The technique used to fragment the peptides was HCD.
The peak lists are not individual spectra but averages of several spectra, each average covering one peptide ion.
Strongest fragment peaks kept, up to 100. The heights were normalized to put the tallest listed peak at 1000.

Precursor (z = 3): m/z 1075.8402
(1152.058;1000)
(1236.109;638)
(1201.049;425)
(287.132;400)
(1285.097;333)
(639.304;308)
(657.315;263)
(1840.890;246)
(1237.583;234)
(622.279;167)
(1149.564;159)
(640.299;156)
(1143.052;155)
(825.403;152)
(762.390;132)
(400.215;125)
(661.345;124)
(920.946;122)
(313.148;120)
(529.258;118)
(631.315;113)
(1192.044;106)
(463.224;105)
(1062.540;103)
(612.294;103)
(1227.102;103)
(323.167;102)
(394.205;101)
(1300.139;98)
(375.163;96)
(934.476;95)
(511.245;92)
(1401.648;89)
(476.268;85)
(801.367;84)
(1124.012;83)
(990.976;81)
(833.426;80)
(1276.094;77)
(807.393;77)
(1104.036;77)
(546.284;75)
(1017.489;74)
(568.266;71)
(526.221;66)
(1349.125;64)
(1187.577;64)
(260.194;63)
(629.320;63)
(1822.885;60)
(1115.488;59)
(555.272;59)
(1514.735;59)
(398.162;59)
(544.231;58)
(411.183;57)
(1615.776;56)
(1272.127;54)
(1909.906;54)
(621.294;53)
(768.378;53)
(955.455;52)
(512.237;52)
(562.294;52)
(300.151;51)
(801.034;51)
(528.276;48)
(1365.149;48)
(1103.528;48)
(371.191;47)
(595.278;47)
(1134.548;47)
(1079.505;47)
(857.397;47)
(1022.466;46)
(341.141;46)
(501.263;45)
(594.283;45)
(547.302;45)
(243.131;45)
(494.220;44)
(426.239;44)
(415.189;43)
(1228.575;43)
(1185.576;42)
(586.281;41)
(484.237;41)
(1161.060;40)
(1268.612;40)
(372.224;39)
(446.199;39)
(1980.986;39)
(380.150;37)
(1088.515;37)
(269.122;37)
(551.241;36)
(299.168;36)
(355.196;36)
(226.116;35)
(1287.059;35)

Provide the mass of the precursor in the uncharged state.
Evaluating 3 × (m/z − 1.00728) gives 3224.499 Da.

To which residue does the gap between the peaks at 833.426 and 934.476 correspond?
Gap of 101.050 observed, consistent with residue mass 101.048 for threonine (T).

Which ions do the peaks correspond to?
260.194 (y2 +LK), 476.268 (y4 +SE), 547.302 (y5 +A), 661.345 (y7 +GG), 762.390 (y8 +T), 833.426 (y9 +A), 934.476 (y10 +T), 1062.540 (y12 +GA), 1149.564 (y13 +S), 1401.648 (y15 +DH), 1514.735 (y16 +L), 1615.776 (y17 +T), 1840.890 (y19 +PQ), 920.946 (y19++), 1124.012 (y23++), 1201.049 (y25++ +PG), 1285.097 (y27++ +PA), 1349.125 (y29++ +GA), 287.132 (b3 +ASQ), 400.215 (b4 +L), 529.258 (b5 +E), 586.281 (b6 +G), 657.315 (b7 +A), 825.403 (b9 +PA), 1268.612 (y14-H2O), 1822.885 (y19-H2O), 1909.906 (y20-H3PO4), 955.455 (y20-H3PO4++), 990.976 (y21-H3PO4++), 1115.488 (y23-NH3++), 1103.528 (y24-H3PO4++), 1152.058 (y25-H3PO4++), 1192.044 (y25-H2O++), 1187.577 (y26-H3PO4++), 1236.109 (y27-H3PO4++), 1276.094 (y27-H2O++), 1300.139 (y29-H3PO4++), 269.122 (b3-H2O), 511.245 (b5-H2O), 512.237 (b5-NH3), 568.266 (b6-H2O), 639.304 (b7-H2O), 807.393 (b9-H2O), 372.224 (a4), 501.263 (a5), 629.320 (a7), 226.116 (PQ internal), 243.131 (LE internal), 300.151 (LEG internal), 323.167 (PAPG internal), 371.191 (QLE internal), 394.205 (PGPAA internal), 555.272 (PQTLD internal), 640.299 (b7-H2O isotope), 1104.036 (y24-H3PO4++ isotope)

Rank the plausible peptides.
ASQLEGAPAPGPAAS(+79.97)PQTLDHSGATATGGASELK
Confidence: secure

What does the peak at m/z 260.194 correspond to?
It is y2 at m/z 260.194: the last 2 residues (LK), charge 1+.